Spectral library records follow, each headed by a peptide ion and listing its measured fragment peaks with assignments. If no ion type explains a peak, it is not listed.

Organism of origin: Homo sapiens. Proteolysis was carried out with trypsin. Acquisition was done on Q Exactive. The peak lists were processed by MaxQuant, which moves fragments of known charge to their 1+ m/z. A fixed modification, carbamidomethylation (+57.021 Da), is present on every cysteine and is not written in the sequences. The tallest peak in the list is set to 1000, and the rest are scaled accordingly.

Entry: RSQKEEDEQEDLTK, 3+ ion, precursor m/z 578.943
* 129.1025 -> 1000 (y1-H2O)
* 147.1127 -> 461 (y1)
* 130.0865 -> 321 (y1-NH3)
* 102.0554 -> 313 (E immonium)
* 611.3250 -> 270 (b5-H2O)
* 372.1997 -> 254 (b3)
* 101.0716 -> 246 (Q immonium)
* 248.1610 -> 214 (y2)
* 873.4050 -> 205 (b7)
* 1374.5762 -> 194 (b11)
* 361.2445 -> 138 (y3)
* 244.1409 -> 112 (b2)
* 379.6936 -> 100 (b6 2+)
* 500.2956 -> 94 (b4)
* 112.0872 -> 91 (R-NH3 immonium)
* 605.3112 -> 70 (y5)
Confidence in the match: very high, 99%

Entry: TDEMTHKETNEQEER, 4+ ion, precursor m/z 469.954
* 304.1621 -> 1000 (y2)
* 217.0824 -> 938 (b2)
* 175.1195 -> 917 (y1)
* 433.2055 -> 872 (y3)
* 102.0555 -> 703 (E immonium)
* 561.2640 -> 488 (y4)
* 544.2371 -> 481 (y4-NH3)
* 110.0718 -> 470 (H immonium)
* 245.0776 -> 461 (int. DE)
* 189.0876 -> 370 (a2)
* 101.0715 -> 289 (Q immonium)
* 543.2521 -> 252 (y4-H2O)
* 415.1933 -> 233 (y3-H2O)
* 199.0719 -> 217 (b2-H2O)
* 239.1145 -> 208 (int. TH)
* 672.2896 -> 203 (y5-H2O)
* 158.0927 -> 191 (y1-NH3)
* 104.0534 -> 164 (M immonium)
* 1282.5718 -> 139 (y10-NH3)
* 1055.4462 -> 133 (b9-H2O)
* 346.1243 -> 132 (b3)
* 286.1519 -> 129 (y2-H2O)
* 690.3057 -> 128 (y5)
* 233.0962 -> 124 (int. MT)
* 266.1621 -> 123 (int. HK)
* 1145.4990 -> 117 (y9-NH3)
Confidence in the match: very high, 99%